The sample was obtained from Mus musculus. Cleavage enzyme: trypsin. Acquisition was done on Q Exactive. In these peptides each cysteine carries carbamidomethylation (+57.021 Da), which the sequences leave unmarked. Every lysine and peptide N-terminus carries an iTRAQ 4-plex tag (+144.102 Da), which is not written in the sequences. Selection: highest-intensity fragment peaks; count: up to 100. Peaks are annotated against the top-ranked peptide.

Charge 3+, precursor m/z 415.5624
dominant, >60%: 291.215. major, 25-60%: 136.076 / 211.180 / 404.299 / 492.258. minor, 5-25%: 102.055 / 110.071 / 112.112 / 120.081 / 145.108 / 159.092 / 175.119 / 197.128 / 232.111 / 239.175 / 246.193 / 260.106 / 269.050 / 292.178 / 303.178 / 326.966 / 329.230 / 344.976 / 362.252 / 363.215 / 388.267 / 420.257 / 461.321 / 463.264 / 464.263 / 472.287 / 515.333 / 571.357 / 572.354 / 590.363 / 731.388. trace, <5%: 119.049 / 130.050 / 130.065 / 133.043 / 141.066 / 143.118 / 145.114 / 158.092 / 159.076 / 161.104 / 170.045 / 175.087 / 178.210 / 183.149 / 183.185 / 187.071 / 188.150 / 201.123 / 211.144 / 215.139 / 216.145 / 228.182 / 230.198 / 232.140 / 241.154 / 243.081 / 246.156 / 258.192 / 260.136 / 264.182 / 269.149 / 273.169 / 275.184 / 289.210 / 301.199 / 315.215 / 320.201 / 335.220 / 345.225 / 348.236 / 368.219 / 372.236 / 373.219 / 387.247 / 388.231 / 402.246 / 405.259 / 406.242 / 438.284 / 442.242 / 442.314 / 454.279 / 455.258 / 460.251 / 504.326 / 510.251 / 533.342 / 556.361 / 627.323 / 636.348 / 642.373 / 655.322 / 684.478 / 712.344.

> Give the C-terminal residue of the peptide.
Residue: lysine (K).

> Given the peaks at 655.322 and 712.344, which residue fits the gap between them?
A gap of 57.022 fits glycine (G), residue mass 57.021.

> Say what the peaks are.
291.215,y1 +K
404.299,y2 +I
533.342,y3 +E
590.363,y4 +G
292.178,b1 +F
363.215,b2 +A
492.258,b3 +E
655.322,b4 +Y
712.344,b5 +G
515.333,y3-H2O
572.354,y4-H2O
264.182,a1
335.220,a2
464.263,a3
627.323,a4
159.076,int. GE-CO
187.071,int. GE
102.055,Imm-E
120.081,Imm-F
136.076,Imm-Y
145.108,whole tag

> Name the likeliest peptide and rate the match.
  FAEYGEIK, 99%

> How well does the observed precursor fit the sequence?
The mass error is -3.1 ppm, as the calculated m/z is 415.5637.

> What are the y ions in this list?
y1, y2, y3 and y4.

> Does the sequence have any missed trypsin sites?
Missed sites: 0.

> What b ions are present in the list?
b1, b2, b3, b4 and b5.